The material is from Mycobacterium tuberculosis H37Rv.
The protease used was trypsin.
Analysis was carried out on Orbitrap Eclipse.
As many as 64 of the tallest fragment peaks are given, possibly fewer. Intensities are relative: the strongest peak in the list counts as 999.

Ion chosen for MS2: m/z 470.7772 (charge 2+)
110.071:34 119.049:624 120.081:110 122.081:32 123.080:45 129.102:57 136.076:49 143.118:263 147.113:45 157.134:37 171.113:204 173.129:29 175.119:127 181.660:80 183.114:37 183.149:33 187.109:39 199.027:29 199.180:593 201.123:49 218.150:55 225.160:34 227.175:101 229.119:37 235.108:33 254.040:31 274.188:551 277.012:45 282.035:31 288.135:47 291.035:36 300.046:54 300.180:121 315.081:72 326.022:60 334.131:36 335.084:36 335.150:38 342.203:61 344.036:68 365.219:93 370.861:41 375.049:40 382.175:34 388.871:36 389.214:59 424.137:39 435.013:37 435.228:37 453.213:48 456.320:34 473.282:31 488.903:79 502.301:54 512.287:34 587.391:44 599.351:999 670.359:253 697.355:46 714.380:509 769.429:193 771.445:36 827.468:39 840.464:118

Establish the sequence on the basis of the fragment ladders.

The uncharged mass of the precursor at m/z 470.7772 (2+) is 939.540 Da.

y ladder, starting at 19.018 for water plus a proton, read from the C-terminus:
y1 175.119: +156.101 = R
y2 274.188: +99.069 = V
y3 389.214: +115.026 = D
y4 502.301: +113.087 = L/I
y5 599.351: +97.050 = P
y6 714.380: +115.029 = D
y7 827.468: +113.088 = L/I
MH+ minus the last y ion: 113.08 = L/I

b ladder (N-terminus first), start = proton (1.007):
b2 227.175: +226.168 = tentatively L/I + L/I
b3 342.203: +115.028 = D

matched_peptide = LIDPLDVR; calculated_mass = 939.539 Da. These steps cannot tell L from I.

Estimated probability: 99%
Assignments: 175.119 (y1), 274.188 (y2), 389.214 (y3), 502.301 (y4), 599.351 (y5), 300.180 (y5++), 714.380 (y6), 827.468 (y7), 227.175 (b2), 342.203 (b3), 697.355 (y6-NH3), 199.180 (a2), 201.123 (internal ID-CO), 229.119 (internal ID)
Further peaks fit a co-eluting peptide: VAVASFFAK, charge 2, m/z 470.27; its peaks: 147.113 (y1), 171.113 (b2), 218.150 (y2), 365.219 (y3), 512.287 (y4), 670.359 (y6), 769.429 (y7), 840.464 (y8)